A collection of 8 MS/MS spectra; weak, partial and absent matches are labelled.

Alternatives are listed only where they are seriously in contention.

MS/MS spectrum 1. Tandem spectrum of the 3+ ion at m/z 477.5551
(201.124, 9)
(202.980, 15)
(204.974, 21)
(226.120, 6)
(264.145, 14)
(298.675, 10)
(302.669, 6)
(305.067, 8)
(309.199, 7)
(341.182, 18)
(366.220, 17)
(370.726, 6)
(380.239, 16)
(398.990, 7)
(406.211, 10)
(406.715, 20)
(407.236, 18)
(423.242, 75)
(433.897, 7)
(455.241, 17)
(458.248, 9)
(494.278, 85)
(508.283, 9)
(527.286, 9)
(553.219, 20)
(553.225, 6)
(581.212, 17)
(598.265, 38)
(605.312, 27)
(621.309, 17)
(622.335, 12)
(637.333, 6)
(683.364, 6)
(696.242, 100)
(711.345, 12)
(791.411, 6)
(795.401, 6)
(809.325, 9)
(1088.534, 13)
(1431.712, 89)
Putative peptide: HS(ph)YIDLQAGGGAR(+6)
Match confidence: 99%
Matched peaks:
(201.124, 9) (unknown)
(202.980, 15) (unknown)
(204.974, 21) (unknown)
(226.120, 6) (unknown)
(264.145, 14) (unknown)
(298.675, 10) (unknown)
(302.669, 6) (unknown)
(305.067, 8) (b2)
(309.199, 7) (y3)
(341.182, 18) (unknown)
(366.220, 17) (y4)
(370.726, 6) (unknown)
(380.239, 16) (unknown)
(398.990, 7) (unknown)
(406.211, 10) (y5-NH3)
(406.715, 20) (unknown)
(407.236, 18) (unknown)
(423.242, 75) (y5)
(433.897, 7) (unknown)
(455.241, 17) (unknown)
(458.248, 9) (unknown)
(494.278, 85) (y6)
(508.283, 9) (unknown)
(527.286, 9) (unknown)
(553.219, 20) (b10-NH3²⁺)
(553.225, 6) (unknown)
(581.212, 17) (b4)
(598.265, 38) (b5-H3PO4)
(605.312, 27) (y7-NH3)
(621.309, 17) (unknown)
(622.335, 12) (y7)
(637.333, 6) (unknown)
(683.364, 6) (unknown)
(696.242, 100) (b5)
(711.345, 12) (b6-H3PO4)
(791.411, 6) (unknown)
(795.401, 6) (unknown)
(809.325, 9) (b6)
(1088.534, 13) (unknown)
(1431.712, 89) (unknown)

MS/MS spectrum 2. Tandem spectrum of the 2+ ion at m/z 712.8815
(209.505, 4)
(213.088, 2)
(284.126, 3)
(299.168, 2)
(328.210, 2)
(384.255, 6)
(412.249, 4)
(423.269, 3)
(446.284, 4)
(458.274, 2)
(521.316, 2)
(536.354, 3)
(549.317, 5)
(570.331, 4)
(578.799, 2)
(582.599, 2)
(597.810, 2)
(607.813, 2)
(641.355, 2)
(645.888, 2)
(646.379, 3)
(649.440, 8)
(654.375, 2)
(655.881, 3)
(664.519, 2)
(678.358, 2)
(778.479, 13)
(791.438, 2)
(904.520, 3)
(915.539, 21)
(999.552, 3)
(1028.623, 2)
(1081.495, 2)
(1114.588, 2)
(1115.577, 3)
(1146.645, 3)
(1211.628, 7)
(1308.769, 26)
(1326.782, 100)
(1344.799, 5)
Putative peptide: T(ph)PLT(ph)AK(+4)ILLER(+6)
Match confidence: 90%
Matched peaks:
(209.505, 4) (unknown)
(213.088, 2) (unknown)
(284.126, 3) (unknown)
(299.168, 2) (unknown)
(328.210, 2) (unknown)
(384.255, 6) (unknown)
(412.249, 4) (unknown)
(423.269, 3) (y3)
(446.284, 4) (unknown)
(458.274, 2) (unknown)
(521.316, 2) (unknown)
(536.354, 3) (y4)
(549.317, 5) (unknown)
(570.331, 4) (unknown)
(578.799, 2) (unknown)
(582.599, 2) (unknown)
(597.810, 2) (unknown)
(607.813, 2) (unknown)
(641.355, 2) (unknown)
(645.888, 2) (unknown)
(646.379, 3) (unknown)
(649.440, 8) (y5)
(654.375, 2) (unknown)
(655.881, 3) (unknown)
(664.519, 2) (unknown)
(678.358, 2) (b6-H3PO4)
(778.479, 13) (unknown)
(791.438, 2) (b7-H3PO4)
(904.520, 3) (b8-H3PO4)
(915.539, 21) (unknown)
(999.552, 3) (unknown)
(1028.623, 2) (unknown)
(1081.495, 2) (unknown)
(1114.588, 2) (unknown)
(1115.577, 3) (b9)
(1146.645, 3) (b10-H3PO4)
(1211.628, 7) (unknown)
(1308.769, 26) (unknown)
(1326.782, 100) (unknown)
(1344.799, 5) (unknown)

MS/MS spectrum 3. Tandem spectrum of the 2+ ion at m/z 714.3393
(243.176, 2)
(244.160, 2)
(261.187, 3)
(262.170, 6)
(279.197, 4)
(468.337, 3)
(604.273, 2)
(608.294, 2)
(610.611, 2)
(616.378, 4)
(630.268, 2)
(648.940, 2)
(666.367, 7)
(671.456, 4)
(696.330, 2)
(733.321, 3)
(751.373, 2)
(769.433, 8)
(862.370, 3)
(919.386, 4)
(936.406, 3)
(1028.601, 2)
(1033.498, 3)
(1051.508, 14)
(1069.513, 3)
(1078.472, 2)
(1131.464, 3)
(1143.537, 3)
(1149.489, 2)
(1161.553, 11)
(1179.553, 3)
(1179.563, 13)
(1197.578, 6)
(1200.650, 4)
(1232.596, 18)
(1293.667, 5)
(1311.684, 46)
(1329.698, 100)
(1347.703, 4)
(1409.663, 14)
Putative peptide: EGDR(+6)AS(ph)EEGK(+4)QK(+4)
Match confidence: 99%
Matched peaks:
(243.176, 2) (unknown)
(244.160, 2) (unknown)
(261.187, 3) (y2-H2O)
(262.170, 6) (y2-NH3)
(279.197, 4) (y2)
(468.337, 3) (y4)
(604.273, 2) (b6-H3PO4)
(608.294, 2) (unknown)
(610.611, 2) (unknown)
(616.378, 4) (unknown)
(630.268, 2) (b11-H2O²⁺)
(648.940, 2) (unknown)
(666.367, 7) (unknown)
(671.456, 4) (unknown)
(696.330, 2) (unknown)
(733.321, 3) (b7-H3PO4)
(751.373, 2) (unknown)
(769.433, 8) (unknown)
(862.370, 3) (b8-H3PO4)
(919.386, 4) (b9-H3PO4)
(936.406, 3) (unknown)
(1028.601, 2) (y9-H3PO4)
(1033.498, 3) (unknown)
(1051.508, 14) (b10-H3PO4)
(1069.513, 3) (unknown)
(1078.472, 2) (unknown)
(1131.464, 3) (b10-H2O)
(1143.537, 3) (unknown)
(1149.489, 2) (b10)
(1161.553, 11) (unknown)
(1179.553, 3) (unknown)
(1179.563, 13) (b11-H3PO4)
(1197.578, 6) (unknown)
(1200.650, 4) (y11-H3PO4)
(1232.596, 18) (unknown)
(1293.667, 5) (unknown)
(1311.684, 46) (unknown)
(1329.698, 100) (unknown)
(1347.703, 4) (unknown)
(1409.663, 14) (unknown)

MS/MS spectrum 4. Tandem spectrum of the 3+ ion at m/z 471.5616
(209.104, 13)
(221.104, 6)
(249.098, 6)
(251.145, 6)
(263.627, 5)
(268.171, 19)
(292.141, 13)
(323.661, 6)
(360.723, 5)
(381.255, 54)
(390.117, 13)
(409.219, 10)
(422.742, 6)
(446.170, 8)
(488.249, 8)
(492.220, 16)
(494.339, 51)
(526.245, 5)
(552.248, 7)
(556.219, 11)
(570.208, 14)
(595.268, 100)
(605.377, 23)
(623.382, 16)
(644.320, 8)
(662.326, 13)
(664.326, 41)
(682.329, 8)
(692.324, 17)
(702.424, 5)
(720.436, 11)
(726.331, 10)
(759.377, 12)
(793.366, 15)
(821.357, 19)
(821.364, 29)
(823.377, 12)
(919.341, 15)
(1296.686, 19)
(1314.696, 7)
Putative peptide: EPHLQS(ph)M(ox)LSLR(+6)
Match confidence: 45%
Matched peaks:
(209.104, 13) (unknown)
(221.104, 6) (unknown)
(249.098, 6) (unknown)
(251.145, 6) (unknown)
(263.627, 5) (unknown)
(268.171, 19) (unknown)
(292.141, 13) (unknown)
(323.661, 6) (unknown)
(360.723, 5) (unknown)
(381.255, 54) (y3)
(390.117, 13) (unknown)
(409.219, 10) (unknown)
(422.742, 6) (unknown)
(446.170, 8) (unknown)
(488.249, 8) (unknown)
(492.220, 16) (unknown)
(494.339, 51) (y4)
(526.245, 5) (unknown)
(552.248, 7) (unknown)
(556.219, 11) (unknown)
(570.208, 14) (unknown)
(595.268, 100) (unknown)
(605.377, 23) (unknown)
(623.382, 16) (y5-H2O)
(644.320, 8) (unknown)
(662.326, 13) (unknown)
(664.326, 41) (unknown)
(682.329, 8) (unknown)
(692.324, 17) (unknown)
(702.424, 5) (unknown)
(720.436, 11) (unknown)
(726.331, 10) (unknown)
(759.377, 12) (unknown)
(793.366, 15) (unknown)
(821.357, 19) (unknown)
(821.364, 29) (b7-H3PO4)
(823.377, 12) (unknown)
(919.341, 15) (b7)
(1296.686, 19) (unknown)
(1314.696, 7) (unknown)

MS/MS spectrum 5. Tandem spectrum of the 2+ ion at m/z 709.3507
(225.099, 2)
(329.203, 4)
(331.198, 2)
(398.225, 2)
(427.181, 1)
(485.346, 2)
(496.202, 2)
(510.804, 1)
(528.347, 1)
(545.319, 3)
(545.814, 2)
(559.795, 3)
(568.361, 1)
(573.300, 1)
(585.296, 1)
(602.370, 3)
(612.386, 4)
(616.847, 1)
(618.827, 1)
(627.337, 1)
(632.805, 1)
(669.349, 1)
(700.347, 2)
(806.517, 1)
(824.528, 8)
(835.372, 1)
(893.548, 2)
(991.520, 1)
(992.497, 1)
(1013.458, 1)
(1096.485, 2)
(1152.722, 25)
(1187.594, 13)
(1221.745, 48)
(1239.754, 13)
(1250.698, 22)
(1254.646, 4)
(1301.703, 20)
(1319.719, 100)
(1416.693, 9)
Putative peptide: S(ph)PR(+6)S(ph)PLEATR(+6)K(+4)
Match confidence: 99%
Matched peaks:
(225.099, 2) (unknown)
(329.203, 4) (b3-H3PO4)
(331.198, 2) (unknown)
(398.225, 2) (unknown)
(427.181, 1) (b3)
(485.346, 2) (y4)
(496.202, 2) (b4-H3PO4)
(510.804, 1) (unknown)
(528.347, 1) (unknown)
(545.319, 3) (unknown)
(545.814, 2) (unknown)
(559.795, 3) (unknown)
(568.361, 1) (unknown)
(573.300, 1) (unknown)
(585.296, 1) (b10-H3PO4²⁺)
(602.370, 3) (unknown)
(612.386, 4) (unknown)
(616.847, 1) (y10-H2O²⁺)
(618.827, 1) (unknown)
(627.337, 1) (unknown)
(632.805, 1) (unknown)
(669.349, 1) (unknown)
(700.347, 2) (prec-H2O²⁺)
(806.517, 1) (y7-H2O)
(824.528, 8) (y7)
(835.372, 1) (b7-H3PO4)
(893.548, 2) (y8-H3PO4)
(991.520, 1) (y8)
(992.497, 1) (unknown)
(1013.458, 1) (unknown)
(1096.485, 2) (unknown)
(1152.722, 25) (y10-H3PO4)
(1187.594, 13) (unknown)
(1221.745, 48) (unknown)
(1239.754, 13) (unknown)
(1250.698, 22) (y10)
(1254.646, 4) (unknown)
(1301.703, 20) (unknown)
(1319.719, 100) (unknown)
(1416.693, 9) (unknown)

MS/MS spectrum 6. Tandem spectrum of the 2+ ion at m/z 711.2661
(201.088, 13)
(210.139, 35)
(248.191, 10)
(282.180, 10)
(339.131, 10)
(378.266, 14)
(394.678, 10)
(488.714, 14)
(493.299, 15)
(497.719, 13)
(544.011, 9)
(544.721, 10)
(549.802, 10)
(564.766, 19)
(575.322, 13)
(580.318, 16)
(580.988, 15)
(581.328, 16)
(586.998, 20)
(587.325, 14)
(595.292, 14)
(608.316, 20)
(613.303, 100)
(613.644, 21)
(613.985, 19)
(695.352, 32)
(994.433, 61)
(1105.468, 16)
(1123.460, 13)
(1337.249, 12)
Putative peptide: EAEDS(ph)DSDDNIK(+4)
Match confidence: 99%
Matched peaks:
(201.088, 13) (b2)
(210.139, 35) (unknown)
(248.191, 10) (unknown)
(282.180, 10) (unknown)
(339.131, 10) (unknown)
(378.266, 14) (y3)
(394.678, 10) (unknown)
(488.714, 14) (unknown)
(493.299, 15) (y4)
(497.719, 13) (y9-H3PO4²⁺)
(544.011, 9) (unknown)
(544.721, 10) (unknown)
(549.802, 10) (unknown)
(564.766, 19) (unknown)
(575.322, 13) (unknown)
(580.318, 16) (unknown)
(580.988, 15) (unknown)
(581.328, 16) (unknown)
(586.998, 20) (unknown)
(587.325, 14) (unknown)
(595.292, 14) (unknown)
(608.316, 20) (y5)
(613.303, 100) (unknown)
(613.644, 21) (unknown)
(613.985, 19) (unknown)
(695.352, 32) (y6)
(994.433, 61) (y9-H3PO4)
(1105.468, 16) (unknown)
(1123.460, 13) (y10-H3PO4)
(1337.249, 12) (unknown)

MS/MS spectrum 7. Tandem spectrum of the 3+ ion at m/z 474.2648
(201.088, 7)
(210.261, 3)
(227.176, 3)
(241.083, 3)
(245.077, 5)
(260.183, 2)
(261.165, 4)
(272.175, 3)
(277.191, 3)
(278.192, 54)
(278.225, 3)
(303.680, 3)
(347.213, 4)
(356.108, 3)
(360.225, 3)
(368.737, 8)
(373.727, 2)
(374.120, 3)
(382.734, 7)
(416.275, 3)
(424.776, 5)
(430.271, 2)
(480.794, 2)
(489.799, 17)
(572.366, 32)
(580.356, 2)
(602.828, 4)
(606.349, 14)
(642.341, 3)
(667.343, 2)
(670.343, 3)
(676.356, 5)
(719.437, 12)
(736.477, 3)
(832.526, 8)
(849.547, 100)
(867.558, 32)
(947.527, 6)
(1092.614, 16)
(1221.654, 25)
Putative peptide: K(+4)VGETSLLLS(ph)QR(+6)
Match confidence: 25%
Matched peaks:
(201.088, 7) (unknown)
(210.261, 3) (unknown)
(227.176, 3) (unknown)
(241.083, 3) (unknown)
(245.077, 5) (unknown)
(260.183, 2) (unknown)
(261.165, 4) (unknown)
(272.175, 3) (unknown)
(277.191, 3) (unknown)
(278.192, 54) (unknown)
(278.225, 3) (unknown)
(303.680, 3) (b6²⁺)
(347.213, 4) (unknown)
(356.108, 3) (unknown)
(360.225, 3) (b7²⁺)
(368.737, 8) (unknown)
(373.727, 2) (unknown)
(374.120, 3) (unknown)
(382.734, 7) (unknown)
(416.275, 3) (unknown)
(424.776, 5) (unknown)
(430.271, 2) (unknown)
(480.794, 2) (unknown)
(489.799, 17) (unknown)
(572.366, 32) (unknown)
(580.356, 2) (unknown)
(602.828, 4) (unknown)
(606.349, 14) (b6)
(642.341, 3) (unknown)
(667.343, 2) (unknown)
(670.343, 3) (unknown)
(676.356, 5) (unknown)
(719.437, 12) (b7)
(736.477, 3) (unknown)
(832.526, 8) (b8)
(849.547, 100) (unknown)
(867.558, 32) (unknown)
(947.527, 6) (unknown)
(1092.614, 16) (unknown)
(1221.654, 25) (unknown)

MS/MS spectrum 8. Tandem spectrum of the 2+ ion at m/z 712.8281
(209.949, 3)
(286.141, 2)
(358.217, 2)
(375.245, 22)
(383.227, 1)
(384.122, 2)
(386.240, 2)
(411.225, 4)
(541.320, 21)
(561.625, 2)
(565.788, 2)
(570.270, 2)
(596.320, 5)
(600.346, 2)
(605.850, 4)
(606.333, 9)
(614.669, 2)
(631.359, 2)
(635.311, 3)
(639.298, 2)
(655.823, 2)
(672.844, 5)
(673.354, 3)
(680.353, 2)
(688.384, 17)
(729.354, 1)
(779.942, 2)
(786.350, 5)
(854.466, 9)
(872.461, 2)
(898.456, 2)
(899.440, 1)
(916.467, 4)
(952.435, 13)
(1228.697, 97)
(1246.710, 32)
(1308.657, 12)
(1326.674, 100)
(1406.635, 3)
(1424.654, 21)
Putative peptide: GLSGQR(+6)T(ph)PS(ph)PPR(+6)
Match confidence: 70%
Alternative assignments: GLS(ph)GQR(+6)TPS(ph)PPR(+6) [20%]
The site of the modification is ambiguous.
Matched peaks for the first candidate:
(209.949, 3) (unknown)
(286.141, 2) (unknown)
(358.217, 2) (y3-NH3)
(375.245, 22) (y3)
(383.227, 1) (unknown)
(384.122, 2) (unknown)
(386.240, 2) (unknown)
(411.225, 4) (unknown)
(541.320, 21) (y5-H3PO4)
(561.625, 2) (unknown)
(565.788, 2) (unknown)
(570.270, 2) (unknown)
(596.320, 5) (unknown)
(600.346, 2) (unknown)
(605.850, 4) (unknown)
(606.333, 9) (unknown)
(614.669, 2) (unknown)
(631.359, 2) (unknown)
(635.311, 3) (y11-H3PO4²⁺)
(639.298, 2) (y5)
(655.823, 2) (unknown)
(672.844, 5) (unknown)
(673.354, 3) (unknown)
(680.353, 2) (unknown)
(688.384, 17) (b7-H3PO4)
(729.354, 1) (unknown)
(779.942, 2) (unknown)
(786.350, 5) (b7)
(854.466, 9) (unknown)
(872.461, 2) (unknown)
(898.456, 2) (unknown)
(899.440, 1) (unknown)
(916.467, 4) (unknown)
(952.435, 13) (b9-H3PO4)
(1228.697, 97) (unknown)
(1246.710, 32) (unknown)
(1308.657, 12) (unknown)
(1326.674, 100) (unknown)
(1406.635, 3) (unknown)
(1424.654, 21) (prec)

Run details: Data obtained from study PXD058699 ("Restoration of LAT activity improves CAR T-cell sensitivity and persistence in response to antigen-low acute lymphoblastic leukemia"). Species: Homo sapiens. The study asks why CD22BBz CAR T-cells respond poorly to antigen-low leukemia, using SILAC phosphoproteomics. CD22BBz CAR Jurkat cells were co-incubated for 15 minutes with NALM6 cells expressing wild-type or low CD22. Heavy and light CAR-Jurkat cells were mixed per replicate, with label-flip in two of four replicates. The peptides result from digestion with trypsin. Source instrument: Q Exactive HF-X. Charge deconvolution was applied to those fragments whose charge was readable.